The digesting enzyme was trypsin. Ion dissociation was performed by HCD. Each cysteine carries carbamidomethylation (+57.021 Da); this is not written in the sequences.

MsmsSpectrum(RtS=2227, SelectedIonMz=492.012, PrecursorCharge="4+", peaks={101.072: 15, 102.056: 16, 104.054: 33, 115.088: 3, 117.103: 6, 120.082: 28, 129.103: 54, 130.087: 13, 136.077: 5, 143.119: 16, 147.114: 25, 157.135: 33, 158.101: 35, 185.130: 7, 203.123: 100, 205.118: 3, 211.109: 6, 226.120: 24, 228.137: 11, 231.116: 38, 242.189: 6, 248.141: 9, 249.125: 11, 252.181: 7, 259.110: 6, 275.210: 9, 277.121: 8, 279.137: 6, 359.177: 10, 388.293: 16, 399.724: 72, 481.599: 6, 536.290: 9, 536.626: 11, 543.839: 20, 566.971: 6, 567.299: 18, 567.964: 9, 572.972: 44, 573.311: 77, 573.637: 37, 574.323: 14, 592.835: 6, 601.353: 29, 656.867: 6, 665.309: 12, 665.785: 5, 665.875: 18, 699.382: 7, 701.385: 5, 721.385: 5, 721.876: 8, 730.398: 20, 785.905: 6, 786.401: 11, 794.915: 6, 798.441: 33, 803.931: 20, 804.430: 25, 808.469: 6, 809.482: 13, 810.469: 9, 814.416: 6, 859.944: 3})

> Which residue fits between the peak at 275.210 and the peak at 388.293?
The spacing comes out at 113.083. That corresponds to leucine or isoleucine (L/I), residue mass 113.084.

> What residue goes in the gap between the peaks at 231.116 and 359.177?
The observed gap, 128.061, agrees with the residue mass of glutamine (Q), 128.059.

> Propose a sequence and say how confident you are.
MVQFEEN[Deamidated]GRKEIDIKK (99%)

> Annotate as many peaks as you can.
immonium Q = 101.072; immonium E = 102.056; immonium M = 104.054; immonium F = 120.082; y(1)-H2O = 129.103; y(1)-NH3 = 130.087; y(1) = 147.114; a(2) = 203.123; b(2) = 231.116; y(2) = 275.210; b(3) = 359.177; y(3) = 388.293; y(13)^3+ = 536.290; y(13)^3+ M+1 = 536.626; y(9)^2+ = 543.839; y(10)-NH3^2+ = 592.835; y(10)^2+ = 601.353; y(11)-H2O^2+ = 656.867; y(11)^2+ = 665.875; y(12)-H2O^2+ = 721.385; y(12)-NH3^2+ = 721.876; y(12)^2+ = 730.398; y(13)^2+ = 803.931; y(13)^2+ M+1 = 804.430

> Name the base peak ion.
The peak at m/z 203.123 is a(2): the first 2 residues (MV), charge 1+, minus CO.

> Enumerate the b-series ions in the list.
b2 and b3.

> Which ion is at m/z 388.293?
The ion y(3) gives the peak at m/z 388.293; it corresponds to the last 3 residues (IKK), charge 1+.

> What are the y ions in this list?
y1, y2, y3, y9, y10, y11, y12 and y13.